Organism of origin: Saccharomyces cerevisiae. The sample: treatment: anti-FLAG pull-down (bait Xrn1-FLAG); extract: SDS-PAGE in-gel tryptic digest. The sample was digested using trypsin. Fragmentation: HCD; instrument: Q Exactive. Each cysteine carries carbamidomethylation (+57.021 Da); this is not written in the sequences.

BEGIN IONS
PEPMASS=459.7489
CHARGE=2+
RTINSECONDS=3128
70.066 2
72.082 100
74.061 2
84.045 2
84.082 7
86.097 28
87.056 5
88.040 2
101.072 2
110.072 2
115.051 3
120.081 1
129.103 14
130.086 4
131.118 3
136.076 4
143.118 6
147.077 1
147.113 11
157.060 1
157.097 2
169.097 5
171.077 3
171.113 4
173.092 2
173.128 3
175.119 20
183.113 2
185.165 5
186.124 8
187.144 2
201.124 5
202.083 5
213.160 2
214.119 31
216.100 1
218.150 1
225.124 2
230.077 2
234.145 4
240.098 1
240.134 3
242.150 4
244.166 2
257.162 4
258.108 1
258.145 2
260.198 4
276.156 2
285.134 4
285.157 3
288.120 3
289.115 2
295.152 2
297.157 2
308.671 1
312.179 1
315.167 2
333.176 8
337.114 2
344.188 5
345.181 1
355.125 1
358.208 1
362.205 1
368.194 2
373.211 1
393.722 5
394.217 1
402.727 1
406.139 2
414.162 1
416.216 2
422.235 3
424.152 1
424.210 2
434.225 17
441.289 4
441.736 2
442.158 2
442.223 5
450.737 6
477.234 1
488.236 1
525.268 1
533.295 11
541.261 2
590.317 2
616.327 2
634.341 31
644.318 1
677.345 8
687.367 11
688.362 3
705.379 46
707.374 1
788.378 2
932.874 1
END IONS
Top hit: GGVATVTGEK (prob. 99%)
Intensity explained: 67%
Backbone bonds with an ion: 8 of 9
From protein: Nicotinamide/nicotinic acid mononucleotide adenylyltransferase 1 (NMA1, Q06178)
Neutral mass: 917.483 Da
Marked peaks:
Imm-V	72.082
y7	705.379
y6	634.341
b3	214.119
y4	434.225
y1-H2O	129.103
y1	147.113
y5	533.295
y7-H2O	687.367
y3	333.176
a3	186.124
Imm-K-NH3	84.082
internal VA-CO	143.118
internal TV	201.124
y8-H2O++	393.722
a2	87.056
y7-H2O++	344.188
a4	257.162
y1-NH3	130.086
internal VA	171.113
b2	115.051
b4	285.157
internal TV-CO	173.128
y9-H2O++	422.235
internal TGE	288.120
internal AT	173.092
y2	276.156
y2-H2O	258.145
Imm-T	74.061
internal GV	157.097
y4-H2O	416.216
b5-H2O	368.194
Imm-E-H2O	84.045
y3-H2O	315.167
internal TV-H2O	183.113
y6-H2O	616.327
y6-H2O++	308.671
y8-NH3++	394.217
internal ATVT	373.211
y8++	402.727